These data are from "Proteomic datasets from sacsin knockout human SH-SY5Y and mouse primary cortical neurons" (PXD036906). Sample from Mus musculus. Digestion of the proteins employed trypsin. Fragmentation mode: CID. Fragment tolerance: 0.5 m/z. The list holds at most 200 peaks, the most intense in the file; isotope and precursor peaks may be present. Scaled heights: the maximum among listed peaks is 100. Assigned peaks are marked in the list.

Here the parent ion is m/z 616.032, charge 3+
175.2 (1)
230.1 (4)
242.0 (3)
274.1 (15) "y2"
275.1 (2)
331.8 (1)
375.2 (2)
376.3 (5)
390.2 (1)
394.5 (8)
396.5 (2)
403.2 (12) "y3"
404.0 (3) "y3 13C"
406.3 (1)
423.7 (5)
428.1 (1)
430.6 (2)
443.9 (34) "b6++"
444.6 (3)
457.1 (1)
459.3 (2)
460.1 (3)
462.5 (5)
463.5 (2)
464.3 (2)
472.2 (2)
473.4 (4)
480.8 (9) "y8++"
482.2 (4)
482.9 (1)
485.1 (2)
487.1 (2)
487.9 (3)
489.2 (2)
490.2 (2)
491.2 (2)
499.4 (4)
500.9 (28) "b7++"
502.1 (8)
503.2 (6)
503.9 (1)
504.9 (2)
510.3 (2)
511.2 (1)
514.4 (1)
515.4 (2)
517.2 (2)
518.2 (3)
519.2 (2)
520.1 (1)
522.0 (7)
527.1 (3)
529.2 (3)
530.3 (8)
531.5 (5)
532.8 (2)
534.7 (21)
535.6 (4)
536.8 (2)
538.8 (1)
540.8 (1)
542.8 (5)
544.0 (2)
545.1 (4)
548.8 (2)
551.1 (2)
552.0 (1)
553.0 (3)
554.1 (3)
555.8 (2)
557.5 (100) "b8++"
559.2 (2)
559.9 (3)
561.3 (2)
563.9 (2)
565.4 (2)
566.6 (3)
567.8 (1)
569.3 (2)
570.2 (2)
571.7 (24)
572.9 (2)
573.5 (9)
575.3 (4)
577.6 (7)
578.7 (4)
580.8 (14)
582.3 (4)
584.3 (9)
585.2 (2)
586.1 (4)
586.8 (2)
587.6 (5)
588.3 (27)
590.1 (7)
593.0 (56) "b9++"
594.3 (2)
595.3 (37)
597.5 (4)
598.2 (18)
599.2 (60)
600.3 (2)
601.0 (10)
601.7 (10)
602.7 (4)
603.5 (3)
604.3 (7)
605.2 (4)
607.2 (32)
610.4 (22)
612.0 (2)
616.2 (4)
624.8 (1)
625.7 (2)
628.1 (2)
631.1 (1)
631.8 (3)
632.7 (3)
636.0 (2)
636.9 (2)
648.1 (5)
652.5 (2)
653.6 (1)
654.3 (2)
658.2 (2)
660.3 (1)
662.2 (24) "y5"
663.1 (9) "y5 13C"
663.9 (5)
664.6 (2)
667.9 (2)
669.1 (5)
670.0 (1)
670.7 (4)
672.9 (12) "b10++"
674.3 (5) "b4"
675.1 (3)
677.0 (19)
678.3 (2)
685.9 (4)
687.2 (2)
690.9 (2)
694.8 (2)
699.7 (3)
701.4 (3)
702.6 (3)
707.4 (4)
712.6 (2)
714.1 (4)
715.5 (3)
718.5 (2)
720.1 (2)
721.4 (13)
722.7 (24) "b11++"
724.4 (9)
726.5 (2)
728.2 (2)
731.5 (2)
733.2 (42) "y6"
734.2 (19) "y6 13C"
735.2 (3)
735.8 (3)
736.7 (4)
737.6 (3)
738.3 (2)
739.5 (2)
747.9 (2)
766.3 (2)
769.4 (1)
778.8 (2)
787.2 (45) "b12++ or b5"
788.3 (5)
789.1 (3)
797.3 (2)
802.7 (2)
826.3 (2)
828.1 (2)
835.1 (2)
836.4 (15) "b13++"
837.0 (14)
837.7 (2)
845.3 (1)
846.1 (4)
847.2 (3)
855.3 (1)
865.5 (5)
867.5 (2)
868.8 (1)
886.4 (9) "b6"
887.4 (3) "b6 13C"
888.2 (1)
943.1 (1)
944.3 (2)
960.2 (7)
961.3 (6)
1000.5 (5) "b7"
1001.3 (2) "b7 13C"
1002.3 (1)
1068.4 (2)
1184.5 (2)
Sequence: (tmt)-FLALLVNLAC(cam)VEVR
Confidence in the match: firm
PTMs: a TMT 6/10/11-plex tag on the N-terminus and carbamidomethylation on C10 | Matched intensity: 37% | Cleavages seen: 9 of 13 | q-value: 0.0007 | Source protein: Neurochondrin (Ncdn, Q9Z0E0) | Protein positions: 306-319 | Species: Mus musculus | Residues whose order the peaks leave open: F1-L4, L5-V6